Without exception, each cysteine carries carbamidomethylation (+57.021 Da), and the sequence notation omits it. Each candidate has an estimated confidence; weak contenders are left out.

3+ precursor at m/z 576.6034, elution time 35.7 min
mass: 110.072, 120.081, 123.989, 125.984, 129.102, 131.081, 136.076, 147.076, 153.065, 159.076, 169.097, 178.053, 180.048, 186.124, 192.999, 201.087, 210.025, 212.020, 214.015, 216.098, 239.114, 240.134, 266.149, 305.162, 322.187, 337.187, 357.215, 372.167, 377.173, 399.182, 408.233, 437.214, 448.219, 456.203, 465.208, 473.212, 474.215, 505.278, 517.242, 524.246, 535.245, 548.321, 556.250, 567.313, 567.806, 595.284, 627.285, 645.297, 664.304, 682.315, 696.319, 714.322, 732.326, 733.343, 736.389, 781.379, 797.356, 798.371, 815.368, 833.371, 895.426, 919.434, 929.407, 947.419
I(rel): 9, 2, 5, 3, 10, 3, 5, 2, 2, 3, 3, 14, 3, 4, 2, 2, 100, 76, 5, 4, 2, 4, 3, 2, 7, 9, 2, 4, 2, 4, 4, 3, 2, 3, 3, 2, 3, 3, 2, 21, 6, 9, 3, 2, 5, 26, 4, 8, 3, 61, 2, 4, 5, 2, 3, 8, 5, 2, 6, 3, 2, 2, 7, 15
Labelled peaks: 322.187 [y2 +RF], 437.214 [y3 +D], 524.246 [y4 +S], 595.284 [y5 +A], 682.315 [y6 +S], 781.379 [y7 +V], 895.426 [y8 +N], 448.219 [y8++], 372.167 [b3 +YAH], 473.212 [b4 +T], 645.297 [b6 +TA], 732.326 [b7 +S], 833.371 [b8 +T], 947.419 [b9 +N], 474.215 [b9++], 305.162 [y2-NH3], 664.304 [y6-H2O], 556.250 [b5-H2O], 627.285 [b6-H2O], 714.322 [b7-H2O], 815.368 [b8-H2O], 929.407 [b9-H2O], 465.208 [b9-H2O++], 131.081 [internal AS-CO], 159.076 [internal AS], 216.098 [internal TN], 239.114 [internal HT], 110.072 [immonium H], 120.081 [immonium F], 136.076 [immonium Y]
Hits: {"YAHTTASTNVSASDRF": "very strong"}
Precursor mass error: -1.6 ppm
Bond coverage: 11 of 15
Measured neutral mass: 1726.788 Da

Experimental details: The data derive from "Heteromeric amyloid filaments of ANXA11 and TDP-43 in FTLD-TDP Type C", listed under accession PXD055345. Sample species: Homo sapiens. Conditions of this sample: material: prefrontal cortex, sarkosyl-insoluble filament extract; clinical group: FTLD-TDP type C; extract: sarkosyl-insoluble, chymotrypsin digest; fraction: 2. Digestion protease: chymotrypsin. The peptide ions were fragmented by HCD; the mass spectrometer was Q Exactive Plus.